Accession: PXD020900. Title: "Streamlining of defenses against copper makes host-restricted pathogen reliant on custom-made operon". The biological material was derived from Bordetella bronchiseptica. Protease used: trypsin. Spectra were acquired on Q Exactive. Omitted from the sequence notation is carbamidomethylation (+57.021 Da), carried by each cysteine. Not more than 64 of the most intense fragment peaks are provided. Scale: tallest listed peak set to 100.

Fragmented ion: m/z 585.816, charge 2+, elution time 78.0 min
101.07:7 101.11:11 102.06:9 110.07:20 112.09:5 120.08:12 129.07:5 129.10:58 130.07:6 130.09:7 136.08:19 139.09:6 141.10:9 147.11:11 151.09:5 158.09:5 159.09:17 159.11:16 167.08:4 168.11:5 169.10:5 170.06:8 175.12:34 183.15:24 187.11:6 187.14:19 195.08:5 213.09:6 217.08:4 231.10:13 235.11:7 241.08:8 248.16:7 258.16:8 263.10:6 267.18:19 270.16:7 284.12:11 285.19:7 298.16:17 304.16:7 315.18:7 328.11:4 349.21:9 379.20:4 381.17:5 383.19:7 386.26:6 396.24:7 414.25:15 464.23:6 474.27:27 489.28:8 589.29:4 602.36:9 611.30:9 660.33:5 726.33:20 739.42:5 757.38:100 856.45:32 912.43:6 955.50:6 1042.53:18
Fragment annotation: y1 +R 175.12, y2 +E 304.16, y4 +VA 474.27, y5 +D 589.29, y6 +A 660.33, y7 +P 757.38, y7++ 379.20, y8 +V 856.45, y9 +W 1042.53, b2 +KW 315.18, b3 +V 414.25, y1-NH3 158.09, b2-NH3 298.16, b3-H2O 396.24, a1 101.11, a3 386.26, PA-CO internal 141.10, PA internal 169.10, PAD internal 284.12, VPAD internal 383.19, E immonium 102.06, R-NH3 immonium 112.09, W immonium 159.09
Rank 1: KWVPADVAER
Assignment confidence: 99%
Mods: none; Matched intensity: 46%; Backbone bonds with an ion: 8 of 9; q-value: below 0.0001; Source protein: ABC transporter, quaternary amine uptake transporter family, substrate-binding protein (L490_3215, A0ABR4R9R4); Residues: 319-328; Organism: Bordetella bronchiseptica; Neutral mass: 1169.617 Da; Order taken from the database: V7-A8
Further peaks fit a co-eluting peptide: EESVDFDTTK (2+, m/z 585.76): y1 147.11, y2 248.16, y3 349.21, y4 464.23, y5 611.30, y6 726.33, y8 912.43